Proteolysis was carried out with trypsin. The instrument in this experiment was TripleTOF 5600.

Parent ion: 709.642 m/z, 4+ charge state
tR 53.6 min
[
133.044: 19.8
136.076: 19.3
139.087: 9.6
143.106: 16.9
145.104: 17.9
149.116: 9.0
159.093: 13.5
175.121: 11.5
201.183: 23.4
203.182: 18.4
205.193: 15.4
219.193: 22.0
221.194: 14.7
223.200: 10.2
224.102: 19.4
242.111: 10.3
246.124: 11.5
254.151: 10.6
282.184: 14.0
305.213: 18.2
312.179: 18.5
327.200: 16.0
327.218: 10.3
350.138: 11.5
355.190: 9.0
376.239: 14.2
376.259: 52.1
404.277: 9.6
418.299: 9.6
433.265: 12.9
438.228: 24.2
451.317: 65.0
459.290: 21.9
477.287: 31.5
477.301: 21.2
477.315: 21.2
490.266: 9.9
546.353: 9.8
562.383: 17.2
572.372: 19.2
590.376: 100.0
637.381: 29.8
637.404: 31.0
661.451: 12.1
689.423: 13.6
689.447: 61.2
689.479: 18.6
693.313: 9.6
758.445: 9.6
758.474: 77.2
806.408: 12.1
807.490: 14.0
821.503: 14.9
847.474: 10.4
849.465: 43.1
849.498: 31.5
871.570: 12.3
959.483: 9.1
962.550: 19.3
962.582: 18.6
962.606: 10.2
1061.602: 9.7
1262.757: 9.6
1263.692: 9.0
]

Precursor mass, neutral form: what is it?
It is 2834.539 Da, since (m/z − 1.00728) × 4 gives that value.

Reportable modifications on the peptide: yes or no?
Yes, it has an iTRAQ 8-plex tag on the N-terminus, carbamidomethylation on C5 and an iTRAQ 8-plex tag on K20.

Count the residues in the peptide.
20 residues.

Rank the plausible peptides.
[iTRAQ8plex]-ATLVC[Carbamidomethyl]LVSDFYPSGLTVAWK[iTRAQ8plex], probability 0.99

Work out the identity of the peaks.
y1 451.317, y2 637.404, y4 807.490, y9 1262.757, b2 477.301, b3 590.376, b4 689.447, b5 849.465, b6 962.550, b9 1263.692, b2-H2O 459.290, b3-H2O 572.372, a3 562.383, a4 661.451, int(PSG-H2O) 224.102, int(PSG) 242.111, Imm-C(cam) 133.044, Imm-Y 136.076, Imm-W 159.093, tag ion 305.213

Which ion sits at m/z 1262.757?
Peak at m/z 1262.757, assigned y9: the last 9 residues (PSGLTVAWK), charge 1+.

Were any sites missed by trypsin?
No site was missed.

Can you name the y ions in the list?
y1, y2, y4 and y9.

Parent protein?
Ig lambda variable (A0A291NHC3), residues 159 to 178 (shared; other genes: 4).